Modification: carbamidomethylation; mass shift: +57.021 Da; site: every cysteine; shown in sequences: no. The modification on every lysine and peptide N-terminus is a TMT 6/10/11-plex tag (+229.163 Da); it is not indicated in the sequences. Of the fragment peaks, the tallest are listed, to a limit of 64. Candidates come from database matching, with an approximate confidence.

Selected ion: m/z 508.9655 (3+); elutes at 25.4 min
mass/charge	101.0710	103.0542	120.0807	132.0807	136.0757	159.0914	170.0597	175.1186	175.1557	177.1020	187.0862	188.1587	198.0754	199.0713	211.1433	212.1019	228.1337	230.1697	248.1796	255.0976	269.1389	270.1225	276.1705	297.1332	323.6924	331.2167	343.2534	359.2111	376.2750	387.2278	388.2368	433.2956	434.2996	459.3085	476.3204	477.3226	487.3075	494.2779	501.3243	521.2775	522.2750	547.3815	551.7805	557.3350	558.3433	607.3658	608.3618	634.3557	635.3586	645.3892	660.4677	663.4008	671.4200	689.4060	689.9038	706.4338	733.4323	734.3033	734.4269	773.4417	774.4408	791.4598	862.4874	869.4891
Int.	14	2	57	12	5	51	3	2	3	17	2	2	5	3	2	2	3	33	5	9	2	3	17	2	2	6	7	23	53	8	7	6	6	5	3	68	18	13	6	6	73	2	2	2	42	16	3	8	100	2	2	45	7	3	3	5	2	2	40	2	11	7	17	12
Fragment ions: 376.2750 = y1, 477.3226 = y2, 663.4008 = y3, 791.4598 = y4, 359.2111 = b1, 522.2750 = b2, 635.3586 = b3, 734.4269 = b4, 862.4874 = b5, 459.3085 = y2-H2O, 645.3892 = y3-H2O, 323.6924 = y3-NH3(2+), 773.4417 = y4-H2O, 387.2278 = y4-H2O(2+), 331.2167 = a1, 494.2779 = a2, 607.3658 = a3, 706.4338 = a4, 228.1337 = internal VQ, 101.0710 = Q immonium, 136.0757 = Y immonium, 159.0914 = W immonium, 230.1697 = cleaved tag
Peptide: EYLVQWTK
Confidence: confident, 99%
Chemical formula: C67[13C]8H115N13[15N]2O18
Error: -0.5 ppm
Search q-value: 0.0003
Organism: Qipengyuania flava
Observed mass: 1523.875 Da
Order taken from the database: none

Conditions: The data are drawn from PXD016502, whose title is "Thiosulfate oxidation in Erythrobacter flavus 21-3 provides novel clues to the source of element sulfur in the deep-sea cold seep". The origin of the sample is Qipengyuania flava. Proteins were subjected to digestion with trypsin. MS instrument: Q Exactive Plus | fragmentation: HCD.